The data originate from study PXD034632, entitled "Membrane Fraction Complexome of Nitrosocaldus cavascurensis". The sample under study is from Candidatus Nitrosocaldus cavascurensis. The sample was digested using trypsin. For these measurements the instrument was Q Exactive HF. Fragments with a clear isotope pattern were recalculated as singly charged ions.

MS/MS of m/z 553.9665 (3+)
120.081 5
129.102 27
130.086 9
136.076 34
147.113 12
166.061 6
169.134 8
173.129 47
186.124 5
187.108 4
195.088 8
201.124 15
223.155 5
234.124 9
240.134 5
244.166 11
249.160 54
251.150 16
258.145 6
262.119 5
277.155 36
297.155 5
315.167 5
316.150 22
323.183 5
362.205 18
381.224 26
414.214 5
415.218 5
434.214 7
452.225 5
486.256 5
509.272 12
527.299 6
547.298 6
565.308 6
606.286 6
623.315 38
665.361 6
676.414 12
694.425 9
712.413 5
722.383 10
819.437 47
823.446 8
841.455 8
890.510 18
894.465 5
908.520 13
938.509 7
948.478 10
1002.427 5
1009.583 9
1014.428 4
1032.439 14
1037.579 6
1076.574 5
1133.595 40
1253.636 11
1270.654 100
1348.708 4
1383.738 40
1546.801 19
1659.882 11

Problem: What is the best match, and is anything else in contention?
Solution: LYIHGKEPVNFSQK
Match confidence: firm, 99%

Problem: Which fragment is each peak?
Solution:
m/z 147.113: y1
m/z 362.205: y3
m/z 509.272: y4
m/z 623.315: y5
m/z 722.383: y6
m/z 819.437: y7
m/z 948.478: y8
m/z 1076.574: y9
m/z 1133.595: y10
m/z 1270.654: y11
m/z 1383.738: y12
m/z 1546.801: y13
m/z 277.155: b2
m/z 527.299: b4
m/z 712.413: b6
m/z 841.455: b7
m/z 938.509: b8
m/z 1037.579: b9
m/z 129.102: y1-H2O
m/z 130.086: y1-NH3
m/z 258.145: y2-NH3
m/z 606.286: y5-NH3
m/z 1253.636: y11-NH3
m/z 823.446: b7-H2O
m/z 249.160: a2
m/z 1009.583: a9
m/z 1659.882: prec
m/z 186.124: int GK
m/z 195.088: int HG
m/z 223.155: int IH-CO
m/z 234.124: int NF-CO
m/z 251.150: int IH
m/z 262.119: int NF
m/z 297.155: int GKE-H2O
m/z 315.167: int GKE
m/z 323.183: int HGK
m/z 414.214: int YIH
m/z 452.225: int HGKE
m/z 120.081: F immonium
m/z 136.076: Y immonium